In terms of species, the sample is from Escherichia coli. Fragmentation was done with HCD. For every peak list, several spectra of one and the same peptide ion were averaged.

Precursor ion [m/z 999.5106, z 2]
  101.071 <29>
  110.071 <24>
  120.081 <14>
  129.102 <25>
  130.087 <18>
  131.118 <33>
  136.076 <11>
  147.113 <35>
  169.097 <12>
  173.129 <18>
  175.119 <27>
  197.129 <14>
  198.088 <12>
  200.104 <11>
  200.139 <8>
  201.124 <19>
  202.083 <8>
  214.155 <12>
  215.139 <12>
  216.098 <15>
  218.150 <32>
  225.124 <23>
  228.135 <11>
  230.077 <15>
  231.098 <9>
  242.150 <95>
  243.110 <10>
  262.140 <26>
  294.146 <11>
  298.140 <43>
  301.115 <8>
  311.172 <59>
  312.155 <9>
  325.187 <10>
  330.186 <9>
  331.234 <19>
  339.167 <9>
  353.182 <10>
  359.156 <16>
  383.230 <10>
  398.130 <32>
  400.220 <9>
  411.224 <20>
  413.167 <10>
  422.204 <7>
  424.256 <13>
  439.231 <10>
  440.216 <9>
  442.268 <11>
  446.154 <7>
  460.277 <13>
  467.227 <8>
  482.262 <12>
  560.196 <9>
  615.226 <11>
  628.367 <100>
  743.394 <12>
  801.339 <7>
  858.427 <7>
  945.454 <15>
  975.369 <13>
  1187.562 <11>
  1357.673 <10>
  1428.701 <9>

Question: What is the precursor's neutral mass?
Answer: 1997.007 Da, found by subtracting 1.00728 from the m/z and multiplying the difference by 2.

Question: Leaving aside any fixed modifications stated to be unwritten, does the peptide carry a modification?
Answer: None to report.

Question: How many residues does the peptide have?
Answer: Residue count: 19.

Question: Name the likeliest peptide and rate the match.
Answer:
- LQSLQAGLNQSDDPAEIAK	0.99

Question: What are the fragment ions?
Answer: 147.113 [y1] | 218.150 [y2] | 331.234 [y3] | 460.277 [y4] | 628.367 [y6] | 743.394 [y7] | 858.427 [y8] | 945.454 [y9] | 1187.562 [y11] | 1357.673 [y13] | 1428.701 [y14] | 242.150 [b2] | 442.268 [b4] | 129.102 [y1-H2O] | 130.087 [y1-NH3] | 200.139 [y2-H2O] | 201.124 [y2-NH3] | 225.124 [b2-NH3] | 311.172 [b3-H2O] | 312.155 [b3-NH3] | 424.256 [b4-H2O] | 214.155 [a2] | 169.097 [internal-PA] | 198.088 [internal-QS-H2O] | 200.104 [internal-QA] | 216.098 [internal-QS] | 228.135 [internal-LN] | 243.110 [internal-NQ] | 298.140 [internal-PAE] | 400.220 [internal-SLQA] | 411.224 [internal-PAEI] | 413.167 [internal-DPAE] | 446.154 [internal-QSDD] | 482.262 [internal-PAEIA] | 101.071 [Q immonium]